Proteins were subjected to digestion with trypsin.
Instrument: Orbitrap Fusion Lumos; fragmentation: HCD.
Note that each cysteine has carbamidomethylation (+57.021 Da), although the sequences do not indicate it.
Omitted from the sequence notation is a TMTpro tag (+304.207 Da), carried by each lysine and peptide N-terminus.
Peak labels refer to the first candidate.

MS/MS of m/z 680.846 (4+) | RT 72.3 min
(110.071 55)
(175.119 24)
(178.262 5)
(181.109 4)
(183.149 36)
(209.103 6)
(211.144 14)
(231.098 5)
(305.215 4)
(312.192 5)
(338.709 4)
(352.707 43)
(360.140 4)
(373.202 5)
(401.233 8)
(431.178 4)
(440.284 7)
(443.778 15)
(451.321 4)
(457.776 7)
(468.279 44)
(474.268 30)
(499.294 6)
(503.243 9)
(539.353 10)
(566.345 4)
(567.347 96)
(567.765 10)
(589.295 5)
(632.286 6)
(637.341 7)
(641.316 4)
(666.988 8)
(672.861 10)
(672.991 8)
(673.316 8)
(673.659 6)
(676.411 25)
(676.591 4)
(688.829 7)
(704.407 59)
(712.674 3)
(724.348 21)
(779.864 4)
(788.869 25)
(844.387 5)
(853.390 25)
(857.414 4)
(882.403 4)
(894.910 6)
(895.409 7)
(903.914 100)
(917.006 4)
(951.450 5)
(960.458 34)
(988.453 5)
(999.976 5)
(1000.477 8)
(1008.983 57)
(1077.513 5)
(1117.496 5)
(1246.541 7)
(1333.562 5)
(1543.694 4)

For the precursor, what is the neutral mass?
Using (m/z − 1.00728) × 4, the mass is 2719.355 Da.

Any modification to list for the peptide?
Nope.

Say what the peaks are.
imm. H 110.071, y1 175.119, internal PL-CO 183.149, internal PL 211.144, internal TE 231.098, whole tag 305.215, internal PLT 312.192, b3²⁺ 352.707, internal TEE 360.140, y6²⁺ 373.202, b4²⁺ 401.233, internal TEEA 431.178, a1 440.284, b5²⁺ 457.776, b1 468.279, y4 474.268, b6-H2O²⁺ 499.294, y8²⁺ 503.243, a2 539.353, b2 567.347, y9²⁺ 567.765, y5 589.295, y10²⁺ 632.286, b8²⁺ 637.341, internal PLTEEA 641.316, b9²⁺ 672.861, y17³⁺ 672.991, a3 676.411, prec-NH3⁴⁺ 676.591, y11²⁺ 688.829, b3 704.407, y12²⁺ 724.348, y13-H2O²⁺ 779.864, y13²⁺ 788.869, y14-H2O²⁺ 844.387, y14²⁺ 853.390, y7-NH3 857.414, y15-H2O²⁺ 894.910, y15-NH3²⁺ 895.409, y15²⁺ 903.914, y16-H2O²⁺ 951.450, y16²⁺ 960.458, y8-NH3 988.453, y17-H2O²⁺ 999.976, y17-NH3²⁺ 1000.477, y17²⁺ 1008.983, y18²⁺ 1077.513, y9-NH3 1117.496, y10-NH3 1246.541

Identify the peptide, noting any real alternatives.
YVHPLTEEAIEEMERDGLER
Est. probability: 0.99

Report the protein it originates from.
Ferrochelatase, mitochondrial (Fech, P22315), residues 164 to 183.

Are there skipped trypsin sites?
Missed after R15; count 1.

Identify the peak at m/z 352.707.
That peak, m/z 352.707, is b3²⁺: the first 3 residues (YVH), charge 2+.